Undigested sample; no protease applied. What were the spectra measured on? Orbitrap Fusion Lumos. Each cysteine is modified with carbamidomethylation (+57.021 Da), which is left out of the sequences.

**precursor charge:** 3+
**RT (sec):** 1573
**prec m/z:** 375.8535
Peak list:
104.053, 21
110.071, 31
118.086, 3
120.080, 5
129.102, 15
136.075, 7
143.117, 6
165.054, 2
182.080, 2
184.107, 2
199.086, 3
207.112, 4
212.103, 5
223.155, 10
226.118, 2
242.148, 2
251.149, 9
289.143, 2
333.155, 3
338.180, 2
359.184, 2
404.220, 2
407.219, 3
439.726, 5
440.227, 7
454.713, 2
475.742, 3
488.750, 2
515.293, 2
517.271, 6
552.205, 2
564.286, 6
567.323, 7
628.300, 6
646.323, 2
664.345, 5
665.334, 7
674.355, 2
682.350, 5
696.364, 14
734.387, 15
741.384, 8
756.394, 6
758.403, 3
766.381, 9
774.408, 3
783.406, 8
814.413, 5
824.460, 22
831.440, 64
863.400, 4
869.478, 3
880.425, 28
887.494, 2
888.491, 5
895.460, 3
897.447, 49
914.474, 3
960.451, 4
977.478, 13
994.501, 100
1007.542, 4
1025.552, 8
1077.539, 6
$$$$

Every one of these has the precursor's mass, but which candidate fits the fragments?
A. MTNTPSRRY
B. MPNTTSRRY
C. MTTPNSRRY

Answer: B (MPNTTSRRY). b and y ions matched: 3 for A, 5 for B and 3 for C.

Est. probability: 99%
Peak identities: 104.053 Imm-M, 136.075 Imm-Y, 182.080 y1, 184.107 PN-CO internal, 212.103 PN internal, 338.180 y2, 440.227 y7-H2O++, 488.750 y8-H2O++, 564.286 y4-NH3, 664.345 y5-H2O, 665.334 y5-NH3, 766.381 y6-NH3, 783.406 y6, 880.425 y7-NH3, 897.447 y7, 977.478 y8-NH3, 994.501 y8